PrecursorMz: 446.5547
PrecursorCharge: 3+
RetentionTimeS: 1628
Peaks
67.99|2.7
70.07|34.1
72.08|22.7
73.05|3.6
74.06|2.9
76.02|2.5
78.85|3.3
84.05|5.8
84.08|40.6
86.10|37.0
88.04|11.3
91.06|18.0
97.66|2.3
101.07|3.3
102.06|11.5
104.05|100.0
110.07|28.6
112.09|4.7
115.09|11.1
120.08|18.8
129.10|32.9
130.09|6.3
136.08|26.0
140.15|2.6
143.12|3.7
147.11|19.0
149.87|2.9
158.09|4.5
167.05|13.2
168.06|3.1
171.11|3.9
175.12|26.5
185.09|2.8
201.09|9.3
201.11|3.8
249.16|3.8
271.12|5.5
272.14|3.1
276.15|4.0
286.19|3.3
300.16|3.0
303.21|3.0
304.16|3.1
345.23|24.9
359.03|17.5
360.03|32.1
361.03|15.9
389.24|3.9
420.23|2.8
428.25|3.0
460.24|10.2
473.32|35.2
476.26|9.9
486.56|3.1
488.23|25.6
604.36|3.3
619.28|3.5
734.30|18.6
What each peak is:
mz,ion
147.11,y1
74.06,y1++
303.21,y2
473.32,y4
604.36,y5
488.23,b4
619.28,b5
734.30,b6
129.10,y1-H2O
130.09,y1-NH3
286.19,y2-NH3
271.12,b2-NH3
460.24,a4
84.05,E-H2O immonium
84.08,K-NH3 immonium
86.10,L/I immonium
88.04,D immonium
102.06,E immonium
104.05,M immonium
112.09,R-NH3 immonium
First choice: MRAEMDMGLRK
ID confidence: 99%
Modified residues: none; Monoisotopic mass: 1336.6414 Da; Precursor mass error: +0.7 ppm; Backbone bonds with an ion: 6 of 10; Source protein: hexokinase (HK1, A0ABI7Y7U3); Measured neutral mass: 1336.642 Da

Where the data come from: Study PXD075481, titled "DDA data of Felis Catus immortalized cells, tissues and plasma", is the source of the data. The sample was obtained from Felis catus. The sample: material: brain tissue; health: healthy. Digestion: trypsin. These are HCD spectra acquired on Q Exactive HF.